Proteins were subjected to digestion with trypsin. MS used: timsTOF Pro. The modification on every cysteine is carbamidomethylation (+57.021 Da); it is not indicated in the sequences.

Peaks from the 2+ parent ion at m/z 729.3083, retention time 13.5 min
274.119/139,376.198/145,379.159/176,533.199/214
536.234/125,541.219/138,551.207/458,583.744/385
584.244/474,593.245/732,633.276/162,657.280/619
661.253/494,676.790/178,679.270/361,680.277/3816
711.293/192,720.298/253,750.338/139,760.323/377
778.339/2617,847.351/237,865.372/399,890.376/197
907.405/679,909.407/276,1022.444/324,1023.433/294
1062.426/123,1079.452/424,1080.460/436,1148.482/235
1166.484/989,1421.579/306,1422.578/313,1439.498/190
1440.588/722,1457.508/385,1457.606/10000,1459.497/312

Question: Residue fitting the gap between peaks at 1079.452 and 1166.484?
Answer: The peaks are 87.032 apart, matching serine (S) with residue mass 87.032.

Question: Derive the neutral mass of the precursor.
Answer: M = (m/z − 1.00728) × 2 = 1456.602 Da.

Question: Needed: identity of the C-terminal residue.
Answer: R (arginine).

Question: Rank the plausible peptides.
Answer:
* SGFSGDQVSGCSGGR (99%)

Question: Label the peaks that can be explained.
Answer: 376.198 (y4) | 536.234 (y5) | 593.245 (y6) | 680.277 (y7) | 907.405 (y9) | 1022.444 (y10) | 1079.452 (y11) | 1166.484 (y12) | 583.744 (y12²⁺) | 657.280 (y13²⁺) | 379.159 (b4) | 551.207 (b6) | 679.270 (b7) | 778.339 (b8) | 865.372 (b9) | 890.376 (y9-NH3) | 1062.426 (y11-NH3) | 1148.482 (y12-H2O) | 676.790 (y14-H2O²⁺) | 274.119 (b3-H2O) | 533.199 (b6-H2O) | 661.253 (b7-H2O) | 760.323 (b8-H2O) | 847.351 (b9-H2O) | 750.338 (a8) | 720.298 (parent-H2O²⁺) | 1457.606 (parent) | 584.244 (y12²⁺ M+1) | 1080.460 (y11 M+1)